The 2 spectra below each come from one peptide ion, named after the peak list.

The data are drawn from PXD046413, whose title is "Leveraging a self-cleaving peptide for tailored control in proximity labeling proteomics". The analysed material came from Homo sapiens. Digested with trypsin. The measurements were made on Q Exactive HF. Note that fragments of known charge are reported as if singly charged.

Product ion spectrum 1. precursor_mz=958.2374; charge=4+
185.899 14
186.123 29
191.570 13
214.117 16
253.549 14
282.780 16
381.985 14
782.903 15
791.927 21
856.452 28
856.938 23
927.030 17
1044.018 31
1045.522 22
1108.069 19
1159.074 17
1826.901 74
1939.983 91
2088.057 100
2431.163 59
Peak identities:
y13^2+: 791.927
y14^2+: 856.452
y15: 1826.901
y16: 1939.983
y17^2+: 1044.018
y18^2+: 1108.069
y20: 2431.163
b2: 214.117
y13-H2O^2+: 782.903
a2: 186.123
Interpretation: NVLNNQQFLAGTVDTQFIDENPELFQLRPAQNR
Confidence: good
Other possibilities: n/a
Molecular formula: C168H261N49O54; Theoretical neutral mass: 3828.9183 Da; Mass error: +0.6 ppm

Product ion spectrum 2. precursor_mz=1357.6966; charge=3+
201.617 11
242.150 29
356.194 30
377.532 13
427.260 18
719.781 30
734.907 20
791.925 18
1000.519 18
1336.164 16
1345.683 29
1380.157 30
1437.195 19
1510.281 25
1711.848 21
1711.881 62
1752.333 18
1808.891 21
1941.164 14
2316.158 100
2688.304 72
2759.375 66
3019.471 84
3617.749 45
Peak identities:
y12^2+: 734.907
y13^2+: 791.925
y14: 1711.881
y19: 2316.158
y23: 2688.304
y24: 2759.375
y26: 3019.471
y26^2+: 1510.281
y31^2+: 1808.891
b2: 242.150
b3: 356.194
y23-NH3^2+: 1336.164
Interpretation: LQNVLNNQQFLAGTVDTQFIDENPELFQLRPAQNR
Confidence: good
Other possibilities: n/a
Molecular formula: C179H280N52O57; Theoretical neutral mass: 4070.0610 Da; Mass error: +1.7 ppm